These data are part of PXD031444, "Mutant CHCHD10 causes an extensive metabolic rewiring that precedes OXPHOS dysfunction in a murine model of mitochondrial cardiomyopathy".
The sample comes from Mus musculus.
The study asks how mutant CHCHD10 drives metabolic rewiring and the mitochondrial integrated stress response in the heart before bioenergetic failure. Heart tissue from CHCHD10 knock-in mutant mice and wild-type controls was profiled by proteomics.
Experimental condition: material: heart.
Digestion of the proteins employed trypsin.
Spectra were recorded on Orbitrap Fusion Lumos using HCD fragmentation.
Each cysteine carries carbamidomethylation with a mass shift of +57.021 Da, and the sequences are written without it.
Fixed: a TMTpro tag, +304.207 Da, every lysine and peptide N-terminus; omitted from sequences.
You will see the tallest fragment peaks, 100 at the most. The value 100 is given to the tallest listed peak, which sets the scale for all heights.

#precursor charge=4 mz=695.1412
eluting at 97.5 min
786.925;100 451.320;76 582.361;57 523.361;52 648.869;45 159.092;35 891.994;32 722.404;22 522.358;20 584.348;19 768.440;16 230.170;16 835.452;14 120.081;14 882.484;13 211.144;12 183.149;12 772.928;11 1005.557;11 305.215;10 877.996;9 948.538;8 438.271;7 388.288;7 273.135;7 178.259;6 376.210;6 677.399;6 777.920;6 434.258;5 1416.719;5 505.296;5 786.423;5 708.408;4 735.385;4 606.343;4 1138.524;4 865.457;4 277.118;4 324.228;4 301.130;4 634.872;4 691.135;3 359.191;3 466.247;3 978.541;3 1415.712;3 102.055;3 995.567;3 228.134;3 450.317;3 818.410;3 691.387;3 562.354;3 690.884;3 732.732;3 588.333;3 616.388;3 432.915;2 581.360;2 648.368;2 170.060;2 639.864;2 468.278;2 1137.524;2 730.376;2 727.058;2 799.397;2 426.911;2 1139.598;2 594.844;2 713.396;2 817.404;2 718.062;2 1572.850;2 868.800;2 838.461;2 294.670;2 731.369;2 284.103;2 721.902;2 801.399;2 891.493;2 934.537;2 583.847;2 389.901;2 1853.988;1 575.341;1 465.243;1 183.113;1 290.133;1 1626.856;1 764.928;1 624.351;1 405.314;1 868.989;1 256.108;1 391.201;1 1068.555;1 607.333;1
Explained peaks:
E immonium 102.055
F immonium 120.081
W immonium 159.092
int. PL-CO 183.149
int. PL 211.144
int. LN 228.134
int. NW-CO 273.135
int. EF 277.118
int. NW 301.130
intact tag 305.215
int. PLL 324.228
y_3-NH3^2 376.210
b_1 434.258
int. PLLN 438.271
y_1 451.320
b_2 505.296
int. EK 562.354
b_5-H2O^2 575.341
y_2 582.361
b_5^2 584.348
b_3-H2O 588.333
y_7-NH3^2 594.844
b_3 606.343
int. PLLNW 624.351
b_6-H2O^2 639.864
b_6^2 648.869
p-NH3^4 690.884
p-NH3^4 13C 691.135
p-NH3^4 13C2 691.387
b_7-H2O^2 713.396
b_7^2 722.404
b_4 735.385
y_3 768.440
b_8-H2O^2 777.920
b_8^2 786.925
b_9^2 835.452
int. EKEF 838.461
y_4-NH3 865.457
y_4 882.484
b_10^2 891.994
b_11^2 948.538
y_5-NH3 978.541
y_5 995.567
b_12^2 1005.557
b_8 1572.850
Likeliest peptide: EATEKEFEPLLNWMK [very high]
PTMs: only the fixed ones
Precursor error: +2.4 ppm
Explained intensity: 72%
Backbone bonds with an ion: 14 of 14
Protein match: Endoplasmin (Hsp90b1, P08113)
Protein positions: 609-623
Observed mass: 2776.536 Da